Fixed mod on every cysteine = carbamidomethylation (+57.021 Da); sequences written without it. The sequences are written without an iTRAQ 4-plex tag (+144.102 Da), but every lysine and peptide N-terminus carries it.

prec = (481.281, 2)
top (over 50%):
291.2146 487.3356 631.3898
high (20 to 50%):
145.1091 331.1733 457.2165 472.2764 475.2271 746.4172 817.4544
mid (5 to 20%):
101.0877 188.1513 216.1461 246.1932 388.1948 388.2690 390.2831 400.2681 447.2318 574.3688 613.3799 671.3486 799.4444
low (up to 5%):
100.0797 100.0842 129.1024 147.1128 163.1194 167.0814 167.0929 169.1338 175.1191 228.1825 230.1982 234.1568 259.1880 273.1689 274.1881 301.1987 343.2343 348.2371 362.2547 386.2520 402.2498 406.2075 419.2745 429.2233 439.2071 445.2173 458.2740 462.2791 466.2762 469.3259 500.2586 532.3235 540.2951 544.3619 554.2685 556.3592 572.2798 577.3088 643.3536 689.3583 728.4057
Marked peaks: y1 = 291.2146 | y2 = 390.2831 | y3 = 487.3356 | y4 = 574.3688 | y5 = 631.3898 | y6 = 746.4172 | b1 = 216.1461 | b2 = 331.1733 | b3 = 388.1948 | b4 = 475.2271 | b5 = 572.2798 | b6 = 671.3486 | y1-NH3 = 274.1881 | y3-H2O = 469.3259 | y4-H2O = 556.3592 | y5-H2O = 613.3799 | y6-H2O = 728.4057 | b4-H2O = 457.2165 | b5-H2O = 554.2685 | a1 = 188.1513 | a4 = 447.2318 | a6 = 643.3536 | parent-H2O²⁺ = 472.2764 | cleaved tag = 145.1091
Candidate peptides: {"ADGSPVK": 0.99}
PTMs: only the fixed ones
Calculated mass: 960.5484 Da
Cleavages seen: 6 of 6
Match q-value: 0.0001
Precursor neutral mass: 960.547 Da
Order not shown by the fragments: none

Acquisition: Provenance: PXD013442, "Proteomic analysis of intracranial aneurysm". The sample originates from Homo sapiens. Sample details: material: brain vessel tissue; groups in itraq mix: control and three intracranial aneurysm subgroups (pooled). Protease used: trypsin. MS2 spectra: HCD, acquired on LTQ Orbitrap.